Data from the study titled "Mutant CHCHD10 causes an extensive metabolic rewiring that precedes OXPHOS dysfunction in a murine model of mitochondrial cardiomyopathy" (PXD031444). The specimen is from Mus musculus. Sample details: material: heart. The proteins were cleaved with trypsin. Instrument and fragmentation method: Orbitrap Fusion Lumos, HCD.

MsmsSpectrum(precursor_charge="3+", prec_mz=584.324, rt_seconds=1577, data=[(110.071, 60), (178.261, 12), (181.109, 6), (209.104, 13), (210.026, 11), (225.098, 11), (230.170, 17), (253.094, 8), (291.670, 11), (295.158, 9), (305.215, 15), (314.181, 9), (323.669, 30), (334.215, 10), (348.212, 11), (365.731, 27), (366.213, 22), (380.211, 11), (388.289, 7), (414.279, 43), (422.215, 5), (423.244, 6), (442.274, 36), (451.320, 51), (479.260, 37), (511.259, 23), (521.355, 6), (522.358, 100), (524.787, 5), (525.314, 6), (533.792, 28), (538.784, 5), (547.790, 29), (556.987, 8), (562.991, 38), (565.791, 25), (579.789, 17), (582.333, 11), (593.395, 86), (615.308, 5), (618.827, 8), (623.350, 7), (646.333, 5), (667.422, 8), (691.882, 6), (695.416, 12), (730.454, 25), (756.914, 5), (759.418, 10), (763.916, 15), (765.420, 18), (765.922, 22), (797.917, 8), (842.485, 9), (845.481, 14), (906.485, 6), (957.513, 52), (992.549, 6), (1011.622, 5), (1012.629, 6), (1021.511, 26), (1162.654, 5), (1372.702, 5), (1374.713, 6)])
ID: [TMTpro]-HM[Oxidation]GLFDHAAK[TMTpro] (near certain, 99%)
Chemical formula: C66[13C]14H125N17[15N]4O20S; Explained intensity: 68%; Bond coverage: 9 of 9; Species: Mus musculus; Observed mass: 1749.950 Da
Peak assignments: H immonium 110.071; int(HA-28) 181.109; int(HA) 209.104; int(DH-28) 225.098; int(DH) 253.094; b2(2+) 295.158; tag ion 305.215; b3(2+) 323.669; y4(2+) 365.731; b4(2+) 380.211; a1 414.279; y5(2+) 423.244; b1 442.274; y1 451.320; b6(2+) 511.259; y2 522.358; b2-64 525.314; prec-64(3+) 562.991; b7(2+) 579.789; b3-64 582.333; y3 593.395; b8(2+) 615.308; b3 646.333; b4-64 695.416; y4 730.454; b4 759.418; b5-64 842.485; y5 845.481; b5 906.485; b6-64 957.513; y6 992.549; b6 1021.511; y8 1162.654